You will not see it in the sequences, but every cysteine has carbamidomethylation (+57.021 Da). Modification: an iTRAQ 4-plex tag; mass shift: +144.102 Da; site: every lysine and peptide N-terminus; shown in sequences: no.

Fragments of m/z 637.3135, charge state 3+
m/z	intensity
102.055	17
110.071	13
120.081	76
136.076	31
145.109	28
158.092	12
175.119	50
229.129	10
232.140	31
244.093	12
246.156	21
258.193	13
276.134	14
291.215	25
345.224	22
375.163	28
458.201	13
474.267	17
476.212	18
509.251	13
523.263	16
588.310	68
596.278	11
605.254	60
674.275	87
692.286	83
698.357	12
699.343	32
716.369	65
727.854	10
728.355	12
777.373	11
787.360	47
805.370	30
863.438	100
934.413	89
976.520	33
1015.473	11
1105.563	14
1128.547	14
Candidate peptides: {"DDTESLEIFQNEVAR": 0.99}
Matched intensity: 87%
Protein's organism: Mus musculus
Stretches of unproven order: D1-D2
Labelled peaks: {"175.119": "y1", "246.156": "y2", "345.224": "y3", "474.267": "y4", "588.310": "y5", "716.369": "y6", "863.438": "y7", "976.520": "y8", "1105.563": "y9", "375.163": "b2", "476.212": "b3", "605.254": "b4", "692.286": "b5", "805.370": "b6", "934.413": "b7", "158.092": "y1-NH3", "229.129": "y2-NH3", "698.357": "y6-H2O", "699.343": "y6-NH3", "458.201": "b3-H2O", "674.275": "b5-H2O", "787.360": "b6-H2O", "232.140": "a1", "777.373": "a6", "244.093": "NE internal", "276.134": "FQ internal", "102.055": "imm E", "120.081": "imm F", "145.109": "whole tag"}

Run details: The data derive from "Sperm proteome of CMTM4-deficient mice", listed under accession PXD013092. Material from Mus musculus was analysed. Protease: trypsin. Instrument | Q Exactive.